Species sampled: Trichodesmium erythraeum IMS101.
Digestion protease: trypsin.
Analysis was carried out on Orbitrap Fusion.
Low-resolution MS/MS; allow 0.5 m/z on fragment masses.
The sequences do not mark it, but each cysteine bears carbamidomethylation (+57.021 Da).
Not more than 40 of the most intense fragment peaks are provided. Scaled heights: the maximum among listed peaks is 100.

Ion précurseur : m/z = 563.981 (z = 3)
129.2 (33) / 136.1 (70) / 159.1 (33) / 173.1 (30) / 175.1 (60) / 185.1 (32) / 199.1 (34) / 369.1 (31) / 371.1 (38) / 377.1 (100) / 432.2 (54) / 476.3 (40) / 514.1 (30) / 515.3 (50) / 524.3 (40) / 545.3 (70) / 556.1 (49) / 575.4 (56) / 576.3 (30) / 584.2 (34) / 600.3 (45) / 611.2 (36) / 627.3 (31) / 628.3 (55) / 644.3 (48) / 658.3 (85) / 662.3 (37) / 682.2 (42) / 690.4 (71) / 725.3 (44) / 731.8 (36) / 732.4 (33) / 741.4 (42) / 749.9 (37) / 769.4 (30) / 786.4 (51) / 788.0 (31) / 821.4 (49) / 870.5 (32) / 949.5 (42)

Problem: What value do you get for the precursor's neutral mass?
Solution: M = (m/z − 1.00728) × 3 = 1688.921 Da.

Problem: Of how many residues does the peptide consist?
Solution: The peptide is 14 residues long.

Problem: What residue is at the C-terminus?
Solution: R, that is, arginine.

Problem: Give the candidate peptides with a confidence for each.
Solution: SKQNGIIYQLLQER
Confidence: 99%
Alternative assignments: -

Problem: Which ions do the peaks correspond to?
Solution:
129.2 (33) [?] / 136.1 (70) [immonium Y] / 159.1 (33) [?] / 173.1 (30) [b3(2+)] / 175.1 (60) [y1] / 185.1 (32) [?] / 199.1 (34) [?] / 369.1 (31) [?] / 371.1 (38) [b7(2+)] / 377.1 (100) [?] / 432.2 (54) [y3] / 476.3 (40) [?] / 514.1 (30) [?] / 515.3 (50) [b5] / 524.3 (40) [?] / 545.3 (70) [y4] / 556.1 (49) [?] / 575.4 (56) [?] / 576.3 (30) [?] / 584.2 (34) [?] / 600.3 (45) [?] / 611.2 (36) [?] / 627.3 (31) [?] / 628.3 (55) [b6] / 644.3 (48) [?] / 658.3 (85) [y5] / 662.3 (37) [?] / 682.2 (42) [?] / 690.4 (71) [?] / 725.3 (44) [?] / 731.8 (36) [?] / 732.4 (33) [?] / 741.4 (42) [b7] / 749.9 (37) [?] / 769.4 (30) [?] / 786.4 (51) [y6] / 788.0 (31) [?] / 821.4 (49) [?] / 870.5 (32) [?] / 949.5 (42) [y7]

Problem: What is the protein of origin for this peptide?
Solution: N-acetyltransferase domain-containing protein (Tery_3479, Q10YV5), residues 2 to 15.